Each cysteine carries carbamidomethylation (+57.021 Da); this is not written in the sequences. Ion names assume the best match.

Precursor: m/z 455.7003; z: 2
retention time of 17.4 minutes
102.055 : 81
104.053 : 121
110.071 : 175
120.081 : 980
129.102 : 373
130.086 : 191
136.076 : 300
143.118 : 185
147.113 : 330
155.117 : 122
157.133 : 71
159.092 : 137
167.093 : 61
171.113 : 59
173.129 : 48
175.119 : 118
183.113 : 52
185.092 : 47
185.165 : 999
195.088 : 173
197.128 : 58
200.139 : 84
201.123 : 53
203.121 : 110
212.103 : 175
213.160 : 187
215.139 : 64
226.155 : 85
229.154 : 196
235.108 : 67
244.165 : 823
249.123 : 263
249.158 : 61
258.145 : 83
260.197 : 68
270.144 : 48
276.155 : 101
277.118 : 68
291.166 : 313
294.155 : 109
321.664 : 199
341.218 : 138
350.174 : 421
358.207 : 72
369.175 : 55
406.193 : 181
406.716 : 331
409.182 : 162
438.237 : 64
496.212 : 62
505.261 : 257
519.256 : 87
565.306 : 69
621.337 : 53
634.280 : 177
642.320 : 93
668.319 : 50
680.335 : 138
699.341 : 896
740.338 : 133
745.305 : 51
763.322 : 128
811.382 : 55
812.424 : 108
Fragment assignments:
m/z 147.113: y1 +K
m/z 276.155: y2 +E
m/z 519.256: y4 +GW
m/z 634.280: y5 +D
m/z 763.322: y6 +E
m/z 277.118: b2 +FE
m/z 129.102: y1-H2O
m/z 130.086: y1-NH3
m/z 258.145: y2-H2O
m/z 249.123: a2
m/z 102.055: imm. E
m/z 120.081: imm. F
m/z 159.092: imm. W
Proposed peptide: FEDGWEK (confidence 99%)
PTMs: none
Elemental formula: C42H55N9O14
Mass error: -0.9 ppm
Share of listed intensity explained: 26%
Bond coverage: 5 of 6
Precursor neutral mass: 909.386 Da
Residues the ladder does not order: G4-W5

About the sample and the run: The sample was taken from Arabidopsis thaliana. Recorded for this sample: material: anthers; time: flower stage 12-15; genotype: QQS overexpression (35S:QQS-Flag); extract: anti-FLAG immunoprecipitation. Protease for the digest: trypsin. Instrument and fragmentation method: LTQ, HCD.